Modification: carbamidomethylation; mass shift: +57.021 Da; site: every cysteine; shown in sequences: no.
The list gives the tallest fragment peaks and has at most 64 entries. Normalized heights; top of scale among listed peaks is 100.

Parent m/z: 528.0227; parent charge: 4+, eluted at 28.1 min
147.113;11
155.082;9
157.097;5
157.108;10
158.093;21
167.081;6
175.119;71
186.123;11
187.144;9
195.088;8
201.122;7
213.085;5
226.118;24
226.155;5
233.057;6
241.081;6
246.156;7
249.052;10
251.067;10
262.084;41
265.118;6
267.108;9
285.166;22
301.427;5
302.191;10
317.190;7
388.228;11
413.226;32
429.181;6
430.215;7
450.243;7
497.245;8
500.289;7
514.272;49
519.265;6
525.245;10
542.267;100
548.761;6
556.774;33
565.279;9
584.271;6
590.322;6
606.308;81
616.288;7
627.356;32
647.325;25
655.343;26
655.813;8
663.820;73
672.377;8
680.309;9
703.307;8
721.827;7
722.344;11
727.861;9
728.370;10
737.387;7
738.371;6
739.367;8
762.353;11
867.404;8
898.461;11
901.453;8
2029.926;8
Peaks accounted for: 157.10 internal-VG | 157.11 y1-H2O | 158.09 y1-NH3 | 175.12 y1 | 195.09 internal-GH | 246.16 y2 | 285.17 b2 | 317.19 y3 | 388.23 y4 | 413.23 b3 | 514.27 a4 | 519.27 y5 | 525.25 b4-NH3 | 542.27 b4 | 556.77 y10++ | 606.31 y11++ | 627.36 a5 | 647.33 y6 | 655.34 b5 | 663.82 y12++ | 727.86 y13++ | 762.35 y7 | 898.46 b7
Peptide call: RQQELKDVGHRDQMAAAR
Chance of being right: 0.99
Runners-up: none found
PTMs: none | Calculated monoisotopic mass: 2108.0658 Da | Mass error: -1.9 ppm | Bonds covered: 14 of 17 | Protein match: Catenin alpha-1 (CTNNA1, P35221) | Taxon: Homo sapiens | Order not fixed by the main ion series: R1-Q2, G9-R11

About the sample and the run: Sample species: Homo sapiens. Sample conditions: material: colon mucosa biopsy; clinical group: rheumatoid arthritis, gastrointestinal healthy; method: label-free LC-MS/MS, Q Exactive Plus, positive DDA. The proteins underwent trypsin digestion. Fragmentation = HCD.